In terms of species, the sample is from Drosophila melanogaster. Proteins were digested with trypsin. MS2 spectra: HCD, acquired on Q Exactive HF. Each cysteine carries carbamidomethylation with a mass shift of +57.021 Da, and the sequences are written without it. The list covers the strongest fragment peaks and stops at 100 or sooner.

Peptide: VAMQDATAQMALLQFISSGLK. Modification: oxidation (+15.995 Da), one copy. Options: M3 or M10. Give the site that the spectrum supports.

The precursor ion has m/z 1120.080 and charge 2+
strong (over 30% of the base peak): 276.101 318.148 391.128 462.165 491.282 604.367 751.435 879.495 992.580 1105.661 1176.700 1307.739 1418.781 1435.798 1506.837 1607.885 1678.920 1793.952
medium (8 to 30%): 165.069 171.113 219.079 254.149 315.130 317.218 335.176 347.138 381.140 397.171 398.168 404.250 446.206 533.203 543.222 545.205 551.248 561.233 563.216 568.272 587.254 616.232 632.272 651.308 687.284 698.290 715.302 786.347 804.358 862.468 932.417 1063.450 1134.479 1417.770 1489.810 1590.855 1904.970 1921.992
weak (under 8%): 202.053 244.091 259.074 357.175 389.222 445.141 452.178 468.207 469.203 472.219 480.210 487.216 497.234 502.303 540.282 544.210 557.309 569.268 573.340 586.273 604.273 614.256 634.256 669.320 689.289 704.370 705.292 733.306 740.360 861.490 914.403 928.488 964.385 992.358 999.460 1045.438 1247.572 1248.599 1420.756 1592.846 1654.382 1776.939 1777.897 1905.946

Position of the modification: M3. Written out: VAM[+15.9949]QDATAQMALLQFISSGLK. y12+ at 1307.739, y13+ at 1435.798 and y14+ at 1506.837: consistent with M3, not with M10.

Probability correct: 99%
Fragment matches: y3+ 317.22; y4+ 404.25; y5+ 491.28; y6+ 604.37; y7+ 751.44; y8+ 879.50; y9+ 992.58; y10+ 1105.66; y11+ 1176.70; y12+ 1307.74; y13+ 1435.80; y14+ 1506.84; y15+ 1607.89; y16+ 1678.92; y17+ 1793.95; y18+ 1921.99; b2+ 171.11; b3+ 318.15; b4+ 446.21; b5+ 561.23; b6+ 632.27; b8+ 804.36; b9+ 932.42; b10+ 1063.45; b12+ 1247.57; y8-H2O+ 861.49; y8-NH3+ 862.47; y13-NH3+ 1418.78; y14-NH3+ 1489.81; y15-NH3+ 1590.86; y18-NH3+ 1904.97; b3-CH4SO+ 254.15; b5-CH4SO+ 497.23; b5-H2O+ 543.22; b5-NH3+ 544.21; b6-CH4SO+ 568.27; b6-H2O+ 614.26; b7-CH4SO+ 669.32; b7-H2O+ 715.30; b8-CH4SO+ 740.36; b8-H2O+ 786.35; b9-H2O+ 914.40; b10-CH4SO+ 999.46; b10-H2O+ 1045.44; a6+ 604.27; int(AM[+15.9949]) 219.08; int(QD) 244.09; int(M[+15.9949]Q) 276.10; int(QDA) 315.13; int(AM[+15.9949]Q) 347.14; int(M[+15.9949]QD) 391.13; int(AM[+15.9949]QD) 462.17; int(LLQF) 502.30